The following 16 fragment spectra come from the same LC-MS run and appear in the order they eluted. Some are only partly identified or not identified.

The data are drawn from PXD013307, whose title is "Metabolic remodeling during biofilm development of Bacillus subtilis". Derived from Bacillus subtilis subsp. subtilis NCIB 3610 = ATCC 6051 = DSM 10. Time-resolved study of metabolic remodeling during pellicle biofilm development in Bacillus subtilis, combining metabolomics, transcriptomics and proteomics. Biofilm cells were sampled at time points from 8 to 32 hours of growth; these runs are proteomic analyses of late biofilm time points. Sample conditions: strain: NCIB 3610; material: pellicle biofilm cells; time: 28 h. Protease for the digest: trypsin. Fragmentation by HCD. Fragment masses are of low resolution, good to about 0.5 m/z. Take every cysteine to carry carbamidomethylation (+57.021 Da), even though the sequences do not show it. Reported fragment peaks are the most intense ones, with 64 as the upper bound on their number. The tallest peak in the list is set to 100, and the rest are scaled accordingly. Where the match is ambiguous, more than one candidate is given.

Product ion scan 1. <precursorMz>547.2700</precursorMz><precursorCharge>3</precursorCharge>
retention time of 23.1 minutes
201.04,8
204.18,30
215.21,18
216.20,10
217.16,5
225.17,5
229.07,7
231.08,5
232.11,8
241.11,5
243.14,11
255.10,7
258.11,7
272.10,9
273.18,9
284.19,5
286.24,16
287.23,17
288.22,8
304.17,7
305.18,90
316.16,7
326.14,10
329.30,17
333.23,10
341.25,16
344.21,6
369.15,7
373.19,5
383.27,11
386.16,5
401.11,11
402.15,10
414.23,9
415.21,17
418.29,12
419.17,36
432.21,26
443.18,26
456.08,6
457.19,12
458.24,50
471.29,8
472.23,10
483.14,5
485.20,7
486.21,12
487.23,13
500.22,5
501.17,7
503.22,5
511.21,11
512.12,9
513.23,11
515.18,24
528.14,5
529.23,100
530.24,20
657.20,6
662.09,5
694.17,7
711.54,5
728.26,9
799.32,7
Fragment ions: 414.23 is y4; 329.30 is y6 2+; 728.26 is y7; 799.32 is y8; 258.11 is b2; 386.16 is b3; 457.19 is b9 2+; 201.04 is y2-NH3; 511.21 is y5-NH3; 241.11 is b2-NH3; 369.15 is b3-NH3
Potential peptides:
1. QEQPAASEAAENPVAK | 90%
Modified residues: none
Chemical formula: C68H110N20O27
Error: +2.0 ppm
Explained intensity: 11%
Bonds covered: 6 of 15
Neutral mass: 1638.788 Da
Order not shown by the fragments: Q1-E2, P4-E8, E11-N12, P13-K16

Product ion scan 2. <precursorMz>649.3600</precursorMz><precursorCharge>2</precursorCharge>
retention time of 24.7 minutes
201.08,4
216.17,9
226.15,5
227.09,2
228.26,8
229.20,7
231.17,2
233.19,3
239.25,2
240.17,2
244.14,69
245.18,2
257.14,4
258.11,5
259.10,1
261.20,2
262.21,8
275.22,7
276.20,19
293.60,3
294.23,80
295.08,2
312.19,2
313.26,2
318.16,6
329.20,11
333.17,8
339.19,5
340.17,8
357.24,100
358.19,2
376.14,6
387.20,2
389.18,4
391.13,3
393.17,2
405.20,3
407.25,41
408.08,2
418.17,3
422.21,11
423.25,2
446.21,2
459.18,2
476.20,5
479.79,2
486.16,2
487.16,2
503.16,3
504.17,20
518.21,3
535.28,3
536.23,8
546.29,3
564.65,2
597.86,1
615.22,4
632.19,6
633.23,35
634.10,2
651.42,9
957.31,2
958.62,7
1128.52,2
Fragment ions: 275.22 is y2; 376.14 is y3; 536.23 is y9 2+; 228.26 is b3; 257.14 is y2-H2O; 258.11 is y2-NH3
Potential peptides:
1. GLGISEDLHTKK | 65%
Neutral mass: 1296.705 Da

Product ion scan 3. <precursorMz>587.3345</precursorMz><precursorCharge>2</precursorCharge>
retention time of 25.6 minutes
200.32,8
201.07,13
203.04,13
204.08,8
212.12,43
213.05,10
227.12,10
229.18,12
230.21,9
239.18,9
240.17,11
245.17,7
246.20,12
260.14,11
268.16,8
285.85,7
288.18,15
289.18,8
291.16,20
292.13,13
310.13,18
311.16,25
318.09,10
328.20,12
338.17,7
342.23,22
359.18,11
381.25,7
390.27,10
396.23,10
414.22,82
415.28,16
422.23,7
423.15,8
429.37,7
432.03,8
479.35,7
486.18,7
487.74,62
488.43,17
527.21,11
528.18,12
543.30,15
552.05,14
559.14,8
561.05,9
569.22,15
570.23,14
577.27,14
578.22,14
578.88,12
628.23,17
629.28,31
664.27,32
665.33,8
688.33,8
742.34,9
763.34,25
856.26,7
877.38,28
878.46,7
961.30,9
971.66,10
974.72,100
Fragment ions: 260.14 is y2; 414.22 is y4; 577.27 is y5; 664.27 is y6; 763.34 is y7; 877.38 is y8; 487.74 is y9 2+; 396.23 is y4-H2O; 742.34 is b7-H2O; 569.22 is a6; 578.22 is prec-H2O 2+; 415.28 is y4 isotope; 665.33 is y6 isotope; 878.46 is y8 isotope
Potential peptides:
1. AKPNVSYPGLK | 99%
Modified residues: none
Chemical formula: C54H88N14O15
Error: -0.8 ppm
Explained intensity: 32%
Bonds covered: 7 of 10
Neutral mass: 1172.654 Da
Order not shown by the fragments: A1-K2, P8-G9, L10-K11

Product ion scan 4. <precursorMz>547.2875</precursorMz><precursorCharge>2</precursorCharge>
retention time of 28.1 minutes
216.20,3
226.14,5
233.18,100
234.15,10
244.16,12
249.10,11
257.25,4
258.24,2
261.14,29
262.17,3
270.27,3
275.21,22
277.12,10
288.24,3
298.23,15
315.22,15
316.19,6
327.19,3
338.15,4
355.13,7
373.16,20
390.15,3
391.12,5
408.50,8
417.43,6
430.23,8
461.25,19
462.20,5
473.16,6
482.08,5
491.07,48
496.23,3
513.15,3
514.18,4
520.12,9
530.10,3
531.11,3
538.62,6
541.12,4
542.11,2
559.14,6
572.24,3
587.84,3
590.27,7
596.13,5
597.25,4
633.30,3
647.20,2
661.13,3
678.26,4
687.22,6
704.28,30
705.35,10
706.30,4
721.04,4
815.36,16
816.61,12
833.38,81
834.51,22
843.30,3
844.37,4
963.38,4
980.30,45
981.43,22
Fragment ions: 275.21 is y2; 461.25 is y3; 590.27 is y4; 704.28 is y5; 833.38 is y6; 980.30 is y7; 491.07 is y7 2+; 261.14 is b2; 390.15 is b3; 633.30 is b5; 257.25 is y2-H2O; 572.24 is y4-H2O; 815.36 is y6-H2O; 963.38 is y7-NH3; 373.16 is b3-NH3; 233.18 is a2; 462.20 is y3 isotope; 705.35 is y5 isotope; 834.51 is y6 isotope; 981.43 is y7 isotope
Potential peptides:
1. LFENEWKK | 99%
Modified residues: none
Chemical formula: C52H76N12O14
Error: +0.0 ppm
Explained intensity: 67%
Bonds covered: 6 of 7
Neutral mass: 1092.560 Da
Order not shown by the fragments: none

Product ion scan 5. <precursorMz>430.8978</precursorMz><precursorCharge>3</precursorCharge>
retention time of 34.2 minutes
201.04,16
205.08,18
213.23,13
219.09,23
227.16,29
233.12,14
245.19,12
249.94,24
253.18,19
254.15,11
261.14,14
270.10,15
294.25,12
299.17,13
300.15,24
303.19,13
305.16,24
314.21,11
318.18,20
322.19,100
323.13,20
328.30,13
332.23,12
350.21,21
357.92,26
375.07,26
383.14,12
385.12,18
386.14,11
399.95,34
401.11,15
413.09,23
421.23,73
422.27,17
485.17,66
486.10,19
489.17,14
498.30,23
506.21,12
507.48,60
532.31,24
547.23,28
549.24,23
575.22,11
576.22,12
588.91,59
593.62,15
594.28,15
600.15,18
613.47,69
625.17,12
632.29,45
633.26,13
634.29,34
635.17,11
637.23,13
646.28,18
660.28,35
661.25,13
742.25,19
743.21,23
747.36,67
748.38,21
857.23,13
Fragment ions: 322.19 is y2; 421.23 is y3; 549.24 is y4; 270.10 is b2; 498.30 is b4; 613.47 is b5; 485.17 is b8 2+; 305.16 is y2-NH3; 532.31 is y4-NH3; 253.18 is b2-NH3; 422.27 is y3 isotope
Potential peptides:
1. LRIDDEQVFR | 99%
Modified residues: none
Chemical formula: C56H91N17O18
Error: -1.0 ppm
Explained intensity: 29%
Bonds covered: 6 of 9
Neutral mass: 1289.672 Da
Order not shown by the fragments: L1-R2, I3-D4, F9-R10

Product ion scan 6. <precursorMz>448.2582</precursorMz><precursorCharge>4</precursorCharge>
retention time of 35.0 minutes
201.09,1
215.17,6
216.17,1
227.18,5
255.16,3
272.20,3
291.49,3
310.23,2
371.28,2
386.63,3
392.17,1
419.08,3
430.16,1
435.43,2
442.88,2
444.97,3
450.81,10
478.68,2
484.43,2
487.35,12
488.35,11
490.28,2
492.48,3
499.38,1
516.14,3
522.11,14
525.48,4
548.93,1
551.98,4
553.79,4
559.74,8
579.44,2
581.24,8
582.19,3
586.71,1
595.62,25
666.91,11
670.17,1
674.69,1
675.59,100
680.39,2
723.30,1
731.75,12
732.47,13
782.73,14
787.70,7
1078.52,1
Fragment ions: 272.20 is y2; 371.28 is y3; 581.24 is y5; 291.49 is y5 2+; 680.39 is y6; 419.08 is y7 2+; 487.35 is y8 2+; 551.98 is y9 2+; 595.62 is y10 2+; 675.59 is y11 2+; 450.81 is y11 3+; 731.75 is y12 2+; 782.73 is y13 2+; 522.11 is y13 3+; 559.74 is y14 3+; 227.18 is b2; 255.16 is y2-NH3; 582.19 is y5 isotope
Potential peptides:
1. ILTICSEHRVPIVPR | 99%
Modified residues: only the fixed ones
Chemical formula: C79H136N24O21S
Error: +0.2 ppm
Explained intensity: 71%
Bonds covered: 12 of 14
Neutral mass: 1789.004 Da
Order not shown by the fragments: P11-I12, P14-R15

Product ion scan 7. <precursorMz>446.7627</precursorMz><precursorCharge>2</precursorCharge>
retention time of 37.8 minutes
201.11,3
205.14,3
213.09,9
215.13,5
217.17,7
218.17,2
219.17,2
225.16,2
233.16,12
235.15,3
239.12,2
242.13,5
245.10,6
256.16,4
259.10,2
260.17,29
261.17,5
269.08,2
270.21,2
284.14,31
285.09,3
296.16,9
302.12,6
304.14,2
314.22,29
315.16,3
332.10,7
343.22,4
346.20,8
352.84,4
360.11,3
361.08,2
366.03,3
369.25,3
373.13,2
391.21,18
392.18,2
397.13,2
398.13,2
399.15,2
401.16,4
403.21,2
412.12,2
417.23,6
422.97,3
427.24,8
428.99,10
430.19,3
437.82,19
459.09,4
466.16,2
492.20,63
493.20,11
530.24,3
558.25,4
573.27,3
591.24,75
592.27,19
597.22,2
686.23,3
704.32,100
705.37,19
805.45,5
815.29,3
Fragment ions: 260.17 is y2; 391.21 is y3; 492.20 is y4; 591.24 is y5; 296.16 is y5 2+; 704.32 is y6; 805.45 is y7; 302.12 is b3; 401.16 is b4; 242.13 is y2-H2O; 573.27 is y5-H2O; 284.14 is b3-H2O; 437.82 is prec-H2O 2+; 392.18 is y3 isotope; 493.20 is y4 isotope; 592.27 is y5 isotope; 705.37 is y6 isotope
Potential peptides:
1. STLVTMLK | 99%
Modified residues: none
Chemical formula: C39H73N9O12S
Error: +1.0 ppm
Explained intensity: 67%
Bonds covered: 6 of 7
Neutral mass: 891.511 Da
Order not shown by the fragments: L7-K8

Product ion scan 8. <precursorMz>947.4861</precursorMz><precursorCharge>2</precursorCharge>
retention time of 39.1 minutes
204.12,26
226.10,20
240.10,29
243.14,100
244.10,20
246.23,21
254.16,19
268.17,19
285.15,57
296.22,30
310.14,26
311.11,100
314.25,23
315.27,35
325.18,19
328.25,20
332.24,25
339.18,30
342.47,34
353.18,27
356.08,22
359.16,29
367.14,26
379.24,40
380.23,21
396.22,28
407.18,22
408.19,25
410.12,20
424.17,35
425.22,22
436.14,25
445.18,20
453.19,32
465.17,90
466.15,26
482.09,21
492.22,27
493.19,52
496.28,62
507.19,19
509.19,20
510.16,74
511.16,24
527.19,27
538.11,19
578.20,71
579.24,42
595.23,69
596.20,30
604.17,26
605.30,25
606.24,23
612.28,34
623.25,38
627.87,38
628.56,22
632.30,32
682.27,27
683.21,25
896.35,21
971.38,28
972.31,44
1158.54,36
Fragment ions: 246.23 is y2; 359.16 is y3; 496.28 is y4; 595.23 is y5; 682.27 is y6; 971.38 is y8; 627.87 is y11 2+; 243.14 is b3; 356.08 is b4; 527.19 is b6; 226.10 is b3-NH3; 339.18 is b4-NH3; 453.19 is b5-NH3; 509.19 is b6-H2O; 510.16 is b6-NH3; 623.25 is b7-NH3; 328.25 is a4; 511.16 is b6-NH3 isotope; 596.20 is y5 isotope
Potential peptides:
1. ANGLNGIPSVCESVHIAR | 99%
Modified residues: only the fixed ones
Chemical formula: C79H132N26O26S
Error: +2.6 ppm
Explained intensity: 33%
Bonds covered: 10 of 17
Neutral mass: 1892.958 Da
Order not shown by the fragments: A1-G3, N5-G6, P8-V10, C11-E12, A17-R18

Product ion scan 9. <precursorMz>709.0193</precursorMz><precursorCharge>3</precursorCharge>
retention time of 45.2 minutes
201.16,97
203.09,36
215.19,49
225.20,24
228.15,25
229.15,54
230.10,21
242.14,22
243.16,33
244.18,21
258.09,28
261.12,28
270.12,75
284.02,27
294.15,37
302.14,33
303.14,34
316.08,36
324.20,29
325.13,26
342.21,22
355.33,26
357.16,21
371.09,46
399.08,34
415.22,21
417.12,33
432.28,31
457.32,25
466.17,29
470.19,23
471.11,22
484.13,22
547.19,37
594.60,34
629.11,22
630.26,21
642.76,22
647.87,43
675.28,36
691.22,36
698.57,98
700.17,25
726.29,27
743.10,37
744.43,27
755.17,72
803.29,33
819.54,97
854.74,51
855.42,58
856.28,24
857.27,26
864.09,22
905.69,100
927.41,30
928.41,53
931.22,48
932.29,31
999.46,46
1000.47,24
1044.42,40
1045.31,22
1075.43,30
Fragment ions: 303.14 is y2; 547.19 is y4; 675.28 is y5; 803.29 is y6; 1044.42 is y8; 647.87 is y10 2+; 698.57 is y11 2+; 755.17 is y12 2+; 819.54 is y13 2+; 855.42 is y14 2+; 905.69 is y15 2+; 203.09 is b2; 316.08 is b3; 417.12 is b4; 726.29 is b13 2+; 415.22 is y3-NH3; 470.19 is b5-H2O; 432.28 is y3 or y10 3+; 466.17 is y7 2+ or y11 3+; 1045.31 is y8 isotope
Potential peptides:
1. SDLTAELTSYIQQKDEQR | 99%
Modified residues: none
Chemical formula: C89H145N25O35
Error: +1.2 ppm
Explained intensity: 38%
Bonds covered: 12 of 17
Neutral mass: 2124.036 Da
Order not shown by the fragments: S1-D2, S9-Y10, I11-Q12, D15-E16, Q17-R18

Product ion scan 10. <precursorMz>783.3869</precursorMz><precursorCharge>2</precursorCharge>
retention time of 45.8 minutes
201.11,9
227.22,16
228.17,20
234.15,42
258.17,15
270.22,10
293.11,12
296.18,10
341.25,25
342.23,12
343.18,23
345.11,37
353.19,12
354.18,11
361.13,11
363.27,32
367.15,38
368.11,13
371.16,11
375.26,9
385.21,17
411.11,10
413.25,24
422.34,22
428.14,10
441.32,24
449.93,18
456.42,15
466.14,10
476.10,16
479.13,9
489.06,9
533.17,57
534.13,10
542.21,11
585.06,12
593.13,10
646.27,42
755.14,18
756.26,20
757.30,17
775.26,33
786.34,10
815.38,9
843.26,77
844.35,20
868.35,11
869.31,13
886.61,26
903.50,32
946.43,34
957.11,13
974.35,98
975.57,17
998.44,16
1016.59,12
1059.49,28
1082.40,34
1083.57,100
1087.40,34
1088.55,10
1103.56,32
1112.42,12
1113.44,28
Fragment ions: 755.14 is y5; 868.35 is y6; 1112.42 is y8; 227.22 is b2; 341.25 is b3; 974.35 is b8; 1103.56 is b9; 775.26 is prec-NH3 2+
Potential peptides:
1. ILNLDEIYEQCR | 90%
Modified residues: only the fixed ones
Chemical formula: C67H108N18O23S
Error: +2.4 ppm
Explained intensity: 17%
Bonds covered: 7 of 11
Neutral mass: 1564.759 Da
Order not shown by the fragments: D5-E6, Q10-R12

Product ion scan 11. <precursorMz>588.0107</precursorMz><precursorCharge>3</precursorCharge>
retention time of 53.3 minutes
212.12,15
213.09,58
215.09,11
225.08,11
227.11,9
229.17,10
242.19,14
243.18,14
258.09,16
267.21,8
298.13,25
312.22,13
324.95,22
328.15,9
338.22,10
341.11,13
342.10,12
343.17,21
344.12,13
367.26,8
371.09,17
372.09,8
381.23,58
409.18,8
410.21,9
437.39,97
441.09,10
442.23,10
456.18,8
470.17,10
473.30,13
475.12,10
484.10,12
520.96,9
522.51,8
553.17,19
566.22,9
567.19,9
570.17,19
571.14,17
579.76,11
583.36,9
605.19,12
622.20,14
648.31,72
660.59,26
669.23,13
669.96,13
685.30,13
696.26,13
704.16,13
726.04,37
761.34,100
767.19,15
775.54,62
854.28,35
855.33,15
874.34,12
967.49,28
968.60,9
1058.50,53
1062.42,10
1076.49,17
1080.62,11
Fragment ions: 696.26 is y5; 767.19 is y6; 854.28 is y7; 967.49 is y8; 1080.62 is y9; 605.19 is y10 2+; 669.23 is y11 2+; 726.04 is y12 2+; 775.54 is y13 2+; 213.09 is b2; 312.22 is b3; 553.17 is b5; 855.33 is y7 isotope; 968.60 is y8 isotope
Potential peptides:
1. IVVLQELLSAETYKR | 99%
Modified residues: none
Chemical formula: C80H136N20O24
Error: +3.8 ppm
Explained intensity: 26%
Bonds covered: 9 of 14
Neutral mass: 1761.010 Da
Order not shown by the fragments: I1-V2, E11-R15

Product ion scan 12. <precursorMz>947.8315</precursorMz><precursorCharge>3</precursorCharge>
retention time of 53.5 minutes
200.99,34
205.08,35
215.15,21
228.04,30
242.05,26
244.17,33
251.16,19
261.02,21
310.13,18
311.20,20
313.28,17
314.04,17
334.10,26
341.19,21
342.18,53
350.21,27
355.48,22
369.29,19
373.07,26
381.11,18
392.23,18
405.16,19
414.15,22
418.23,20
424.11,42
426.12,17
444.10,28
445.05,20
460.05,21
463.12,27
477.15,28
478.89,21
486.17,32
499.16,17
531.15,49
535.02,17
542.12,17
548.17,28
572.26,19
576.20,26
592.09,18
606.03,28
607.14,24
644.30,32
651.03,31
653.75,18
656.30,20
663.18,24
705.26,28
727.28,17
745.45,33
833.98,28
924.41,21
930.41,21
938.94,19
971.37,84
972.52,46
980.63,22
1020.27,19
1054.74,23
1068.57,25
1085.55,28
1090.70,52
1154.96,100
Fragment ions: 531.15 is y5; 644.30 is y6; 745.45 is y7; 971.37 is y9; 486.17 is y9 2+; 1085.55 is y10; 1090.70 is y20 2+; 1154.96 is y22 2+; 205.08 is b2; 334.10 is b3; 405.16 is b4; 341.19 is y3-H2O; 342.18 is y3-NH3; 1068.57 is y10-NH3; 972.52 is y9 isotope
Potential peptides:
1. GFEAEGAAAIVRNEVIENPETIATAIR | 90%
Modified residues: none
Chemical formula: C123H201N35O42
Error: +2.1 ppm
Explained intensity: 36%
Bonds covered: 10 of 26
Neutral mass: 2840.473 Da
Order not shown by the fragments: G1-F2, G6-A7, A8-E17, P19-E20, A23-R27

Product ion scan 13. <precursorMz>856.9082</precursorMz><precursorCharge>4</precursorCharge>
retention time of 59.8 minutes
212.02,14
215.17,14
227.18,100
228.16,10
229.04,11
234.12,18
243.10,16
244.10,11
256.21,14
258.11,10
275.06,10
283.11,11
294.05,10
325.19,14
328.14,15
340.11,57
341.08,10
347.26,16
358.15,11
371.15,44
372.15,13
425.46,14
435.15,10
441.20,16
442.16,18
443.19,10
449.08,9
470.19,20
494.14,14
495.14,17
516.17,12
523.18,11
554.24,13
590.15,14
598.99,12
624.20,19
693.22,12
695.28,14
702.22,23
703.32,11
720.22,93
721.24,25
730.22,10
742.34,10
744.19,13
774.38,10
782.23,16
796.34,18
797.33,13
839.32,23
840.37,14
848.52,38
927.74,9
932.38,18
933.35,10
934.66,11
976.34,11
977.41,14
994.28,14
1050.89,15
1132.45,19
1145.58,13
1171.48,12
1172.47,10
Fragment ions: 275.06 is y2; 523.18 is y4; 624.20 is y5; 695.28 is y6; 796.34 is y7; 1171.48 is y10; 229.04 is b2; 328.14 is b3; 441.20 is b4; 554.24 is b5; 258.11 is y2-NH3; 358.15 is y3-H2O; 1172.47 is y10 isotope
Potential peptides:
1. LDVLINNIPGGAPDTFDNCNIEDMTATFTQK | 90%
Modified residues: only the fixed ones
Chemical formula: C147H230N38O52S2
Error: +2.2 ppm
Explained intensity: 15%
Bonds covered: 10 of 30
Neutral mass: 3423.604 Da
Order not shown by the fragments: L1-D2, N6-I21, E22-M24, F28-T29, Q30-K31

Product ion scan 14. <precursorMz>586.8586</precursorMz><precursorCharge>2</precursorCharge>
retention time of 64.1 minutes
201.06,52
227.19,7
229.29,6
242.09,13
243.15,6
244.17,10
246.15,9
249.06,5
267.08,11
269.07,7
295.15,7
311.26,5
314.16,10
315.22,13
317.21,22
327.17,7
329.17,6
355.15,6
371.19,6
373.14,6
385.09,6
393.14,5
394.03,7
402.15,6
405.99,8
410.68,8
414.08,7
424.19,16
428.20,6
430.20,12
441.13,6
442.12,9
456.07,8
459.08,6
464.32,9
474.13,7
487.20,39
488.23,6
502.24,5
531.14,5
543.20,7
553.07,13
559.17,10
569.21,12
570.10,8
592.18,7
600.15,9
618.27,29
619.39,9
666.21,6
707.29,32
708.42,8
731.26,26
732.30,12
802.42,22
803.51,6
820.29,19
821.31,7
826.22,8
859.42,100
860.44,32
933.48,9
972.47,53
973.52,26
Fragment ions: 317.21 is y3; 430.20 is y4; 487.20 is y5; 618.27 is y6; 731.26 is y7; 802.42 is y8; 859.42 is y9; 972.47 is y10; 201.06 is b2; 314.16 is b3; 371.19 is b4; 442.12 is b5; 242.09 is y2-H2O; 424.19 is b5-H2O; 488.23 is y5 isotope; 619.39 is y6 isotope; 732.30 is y7 isotope; 803.51 is y8 isotope; 860.44 is y9 isotope; 973.52 is y10 isotope
Potential peptides:
1. SLLGALMGIGLK | 99%
Modified residues: none
Chemical formula: C53H97N13O14S
Error: +2.4 ppm
Explained intensity: 58%
Bonds covered: 8 of 11
Neutral mass: 1171.703 Da
Order not shown by the fragments: S1-L2, G10-K12

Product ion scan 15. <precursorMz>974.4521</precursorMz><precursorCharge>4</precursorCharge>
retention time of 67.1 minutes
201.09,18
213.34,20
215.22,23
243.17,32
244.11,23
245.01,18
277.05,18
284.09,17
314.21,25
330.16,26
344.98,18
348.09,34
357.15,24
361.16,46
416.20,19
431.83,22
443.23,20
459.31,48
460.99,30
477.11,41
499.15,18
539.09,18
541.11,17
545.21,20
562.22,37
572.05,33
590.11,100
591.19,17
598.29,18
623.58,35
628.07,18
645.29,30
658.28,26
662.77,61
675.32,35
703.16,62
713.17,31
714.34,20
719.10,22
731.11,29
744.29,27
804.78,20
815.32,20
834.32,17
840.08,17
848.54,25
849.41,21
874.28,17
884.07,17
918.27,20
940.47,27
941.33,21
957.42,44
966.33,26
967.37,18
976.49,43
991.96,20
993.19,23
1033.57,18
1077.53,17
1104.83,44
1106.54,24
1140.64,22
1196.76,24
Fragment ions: 361.16 is y3; 645.29 is y6; 744.29 is y7; 815.32 is y8; 731.11 is y13 2+; 201.09 is b2; 1106.54 is b10; 662.77 is b12 2+; 804.78 is b15 2+; 848.54 is b16 2+; 940.47 is b18 2+; 918.27 is b8-H2O
Potential peptides:
1. LSAHCHDDLGM(ox)AVANSLAAIENGADQIECAVNGIGER | 90%
Modified residues: oxidation on M11
Chemical formula: C158H256N50O59S3
Error: +1.6 ppm
Explained intensity: 20%
Bonds covered: 11 of 36
Neutral mass: 3893.779 Da
Order not shown by the fragments: L1-S2, A3-G10, M11-A12, V13-N15, L17-A18, A19-A24, D25-C29, N32-I34, G35-R37

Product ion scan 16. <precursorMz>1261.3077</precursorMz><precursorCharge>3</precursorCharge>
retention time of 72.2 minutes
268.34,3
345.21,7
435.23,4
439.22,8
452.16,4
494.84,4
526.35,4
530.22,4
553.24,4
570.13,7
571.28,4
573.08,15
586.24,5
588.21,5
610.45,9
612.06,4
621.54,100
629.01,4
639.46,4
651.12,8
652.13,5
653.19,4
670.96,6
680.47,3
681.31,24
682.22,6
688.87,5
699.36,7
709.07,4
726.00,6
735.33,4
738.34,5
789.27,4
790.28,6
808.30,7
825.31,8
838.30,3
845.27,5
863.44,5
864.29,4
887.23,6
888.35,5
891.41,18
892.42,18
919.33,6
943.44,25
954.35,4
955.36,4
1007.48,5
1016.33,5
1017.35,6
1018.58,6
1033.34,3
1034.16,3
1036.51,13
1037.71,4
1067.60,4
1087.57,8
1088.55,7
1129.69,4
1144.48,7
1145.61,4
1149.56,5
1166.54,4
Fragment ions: 435.23 is y3; 943.44 is y16 2+; 1007.48 is y17 2+; 1036.51 is y18 2+; 681.31 is b6; 891.41 is b8; 1087.57 is b10; 682.22 is b6 isotope; 1088.55 is b10 isotope
Potential peptides:
1. (pyro)-QRAWGVPIPVFYAENGEPVITDETIEHVSELFR | 99%
Modified residues: cyclisation to pyroglutamate on the N-terminus
Chemical formula: C174H257N43O52
Error: +5.9 ppm
Explained intensity: 22%
Bonds covered: 7 of 32
Neutral mass: 3780.901 Da
Order not shown by the fragments: Q1-V6, P7-I8, P9-V10, F11-N15, P18-E30, L31-R33